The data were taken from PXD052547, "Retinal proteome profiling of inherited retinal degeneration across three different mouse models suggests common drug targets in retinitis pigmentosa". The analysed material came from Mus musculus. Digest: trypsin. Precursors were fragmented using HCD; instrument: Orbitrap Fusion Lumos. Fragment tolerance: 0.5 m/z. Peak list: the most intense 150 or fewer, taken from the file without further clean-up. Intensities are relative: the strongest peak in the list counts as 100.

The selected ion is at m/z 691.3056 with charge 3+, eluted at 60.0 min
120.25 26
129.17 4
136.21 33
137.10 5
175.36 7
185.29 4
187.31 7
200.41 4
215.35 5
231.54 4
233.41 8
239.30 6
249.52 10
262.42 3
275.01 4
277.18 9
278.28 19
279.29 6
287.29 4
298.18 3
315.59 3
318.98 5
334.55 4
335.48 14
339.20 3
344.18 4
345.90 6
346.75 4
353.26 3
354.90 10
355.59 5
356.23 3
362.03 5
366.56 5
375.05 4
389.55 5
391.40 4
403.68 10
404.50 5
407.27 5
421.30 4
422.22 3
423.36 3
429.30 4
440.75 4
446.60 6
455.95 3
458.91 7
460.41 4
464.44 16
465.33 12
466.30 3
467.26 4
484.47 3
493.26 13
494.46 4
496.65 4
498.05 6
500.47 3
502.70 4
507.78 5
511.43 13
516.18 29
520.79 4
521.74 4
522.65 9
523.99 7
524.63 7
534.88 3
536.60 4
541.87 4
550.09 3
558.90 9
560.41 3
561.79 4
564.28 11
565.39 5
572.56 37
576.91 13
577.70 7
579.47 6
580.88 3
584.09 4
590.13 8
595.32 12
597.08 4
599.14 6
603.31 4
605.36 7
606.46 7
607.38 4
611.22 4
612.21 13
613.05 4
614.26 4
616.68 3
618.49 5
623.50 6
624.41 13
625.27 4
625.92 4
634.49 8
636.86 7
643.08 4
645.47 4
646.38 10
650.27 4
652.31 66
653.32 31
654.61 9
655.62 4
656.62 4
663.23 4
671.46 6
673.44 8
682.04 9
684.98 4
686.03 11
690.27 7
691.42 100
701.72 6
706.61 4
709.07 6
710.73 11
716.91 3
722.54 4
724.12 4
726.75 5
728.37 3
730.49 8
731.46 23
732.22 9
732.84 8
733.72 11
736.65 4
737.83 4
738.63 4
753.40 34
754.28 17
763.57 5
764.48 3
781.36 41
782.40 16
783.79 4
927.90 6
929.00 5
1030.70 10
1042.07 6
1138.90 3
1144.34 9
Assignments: 595.32 (y4); 652.31 (y5 +G); 781.36 (y6 +E); 239.30 (b2 +TH); 353.26 (b3 +N); 511.43 (b5 +SA); 624.41 (b6 +L); 753.40 (b7 +E); 458.91 (b8++ +Y); 516.18 (b9++ +N); 572.56 (b10++ +I); 710.73 (b12++ +FE); 493.26 (b5-H2O); 636.86 (b11-H2O++); 120.25 (imm. F); 136.21 (imm. Y); 494.46 (b5-H2O 13C); 625.27 (b6 13C); 653.32 (y5 13C); 754.28 (b7 13C); 782.40 (y6 13C)
Match: THNSALEYNIFEGMEC[Carbamidomethyl]R via the M+1 peak (more likely than not, 75%) / THNSALEYN[Deamidated]IFEGMEC[Carbamidomethyl]R (less likely, 15%)
From protein: Dihydropyrimidinase-related protein 2 (Dpysl2, O08553)
Protein positions: 424-440
Organism: Mus musculus
Neutral mass: 2070.895 Da (M+1 peak)